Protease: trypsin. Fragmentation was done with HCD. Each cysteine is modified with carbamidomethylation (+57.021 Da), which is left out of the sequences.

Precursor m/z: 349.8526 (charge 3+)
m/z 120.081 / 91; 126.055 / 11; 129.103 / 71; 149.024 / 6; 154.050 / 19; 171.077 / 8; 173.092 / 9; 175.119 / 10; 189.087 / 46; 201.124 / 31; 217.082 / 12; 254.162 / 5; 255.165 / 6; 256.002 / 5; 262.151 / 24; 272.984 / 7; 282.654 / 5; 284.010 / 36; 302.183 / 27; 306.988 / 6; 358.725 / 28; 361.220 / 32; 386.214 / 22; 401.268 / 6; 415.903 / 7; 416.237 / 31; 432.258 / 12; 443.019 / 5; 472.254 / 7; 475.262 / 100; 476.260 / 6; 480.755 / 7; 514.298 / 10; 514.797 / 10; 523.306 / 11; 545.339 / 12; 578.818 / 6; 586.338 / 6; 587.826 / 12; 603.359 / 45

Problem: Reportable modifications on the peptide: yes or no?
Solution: Nope.

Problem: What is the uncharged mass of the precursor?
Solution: Take the m/z, subtract 1.00728, multiply what remains by 3, and you get 1046.536 Da.

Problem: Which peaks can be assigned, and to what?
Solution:
| m/z | ion |
|---|---|
| 175.119 | y1 |
| 262.151 | y2 |
| 361.220 | y3 |
| 475.262 | y4 |
| 603.359 | y5 |
| 302.183 | y5^2 |
| 358.725 | y6^2 |
| 416.237 | y7^2 |
| 480.755 | y8^2 |
| 217.082 | b2 |
| 189.087 | a2 |

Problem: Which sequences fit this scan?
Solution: SEDIKNVSR
Match confidence: 0.99

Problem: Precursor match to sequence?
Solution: The m/z should be 349.8525 in theory, so the error is +0.3 ppm.

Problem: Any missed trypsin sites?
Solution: No cut occurred after K5, so the count is 1.